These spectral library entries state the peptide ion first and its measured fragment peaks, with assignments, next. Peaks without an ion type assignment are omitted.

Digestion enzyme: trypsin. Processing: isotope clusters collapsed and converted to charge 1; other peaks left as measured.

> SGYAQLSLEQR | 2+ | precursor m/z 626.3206
136.08	100 (Y immonium)
303.18	22 (y2)
632.34	18 (y5)
175.12	16 (y1)
745.43	16 (y6)
944.51	16 (y8)
308.12	13 (b3)
873.49	8 (y7)
102.06	8 (E immonium)
101.07	8 (Q immonium)
379.16	4 (b4)
158.09	4 (y1-NH3)
545.30	4 (y4)
Estimated confidence: 99%

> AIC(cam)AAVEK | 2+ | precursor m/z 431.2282
157.13	100 (a2)
677.33	85 (y6)
129.10	72 (y1-H2O)
303.11	41 (C(cam)AA internal)
147.11	26 (y1)
517.30	22 (y5)
185.13	18 (b2)
130.09	18 (y1-NH3)
133.04	17 (C(cam) immonium)
446.26	16 (y4)
258.14	12 (y2-H2O)
402.18	12 (C(cam)AAV internal)
375.23	11 (y3)
276.16	11 (y2)
102.06	10 (E immonium)
339.16	7 (y6²⁺)
422.72	6 (parent-NH3²⁺)
660.30	4 (y6-NH3)
Estimated confidence: 99%

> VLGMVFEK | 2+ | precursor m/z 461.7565
710.35	100 (y6)
185.16	85 (a2)
120.08	80 (F immonium)
129.10	56 (y1-H2O)
423.22	38 (y3)
147.11	36 (y1)
823.44	33 (y7)
288.14	24 (GMV internal)
213.16	20 (b2)
130.09	17 (y1-NH3)
522.29	15 (y4)
276.16	13 (y2)
104.05	13 (M immonium)
258.14	12 (y2-H2O)
102.06	7 (E immonium)
Estimated confidence: 99%

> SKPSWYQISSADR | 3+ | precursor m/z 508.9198
535.25	100 (y5)
136.08	89 (Y immonium)
175.12	64 (y1)
648.33	63 (y6)
448.21	28 (y4)
101.07	27 (Q immonium)
198.12	22 (b2-H2O)
268.13	21 (y5²⁺)
776.38	21 (y7)
361.18	20 (y3)
159.09	18 (W immonium)
216.14	17 (b2)
877.41	11 (b7)
749.35	11 (b6)
586.29	11 (b5)
158.09	11 (y1-NH3)
759.37	10 (y7-NH3)
Estimated confidence: 99%

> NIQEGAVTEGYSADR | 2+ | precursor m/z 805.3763
898.39	100 (y8)
1125.51	91 (y11)
200.14	80 (a2)
1254.56	78 (y12)
997.45	60 (y9)
668.30	46 (y6)
1382.62	43 (y13)
1364.60	41 (y13-H2O)
175.12	27 (y1)
797.34	27 (y7)
228.13	25 (b2)
1068.49	22 (y10)
258.11	22 (QE internal)
356.19	22 (b3)
101.07	17 (Q immonium)
448.21	15 (y4)
485.23	11 (b4)
173.13	10 (VT-CO internal)
183.11	9 (VT-H2O internal)
611.28	8 (y5)
468.21	8 (b4-NH3)
242.15	7 (IQ internal)
315.13	7 (QEG internal)
613.29	7 (b6)
1236.55	6 (y12-H2O)
596.27	6 (b6-NH3)
230.11	6 (QE-CO internal)
240.10	6 (QE-H2O internal)
201.12	5 (VT internal)
999.47	5 (b10)
339.16	5 (b3-NH3)
467.22	4 (b4-H2O)
1237.53	3 (y12-NH3)
386.17	3 (QEGA internal)
651.27	3 (y6-NH3)
457.24	3 (a4)
361.18	3 (y3)
779.33	3 (y7-H2O)
136.08	3 (Y immonium)
1107.50	3 (y11-H2O)
595.28	2 (b6-H2O)
Estimated confidence: 99%

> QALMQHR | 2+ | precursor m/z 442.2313
684.36	100 (y5)
110.07	92 (H immonium)
571.28	83 (y4)
175.12	80 (y1)
440.23	49 (y3)
312.18	36 (y2)
182.09	29 (b2-H2O)
755.39	24 (y6)
172.11	16 (a2)
104.05	16 (M immonium)
112.09	13 (R-NH3 immonium)
296.16	12 (b3-NH3)
709.35	12 (b6)
200.10	11 (b2)
101.07	10 (a1)
667.34	8 (y5-NH3)
158.09	7 (y1-NH3)
183.08	7 (b2-NH3)
157.11	4 (y1-H2O)
738.37	3 (y6-NH3)
Estimated confidence: 99%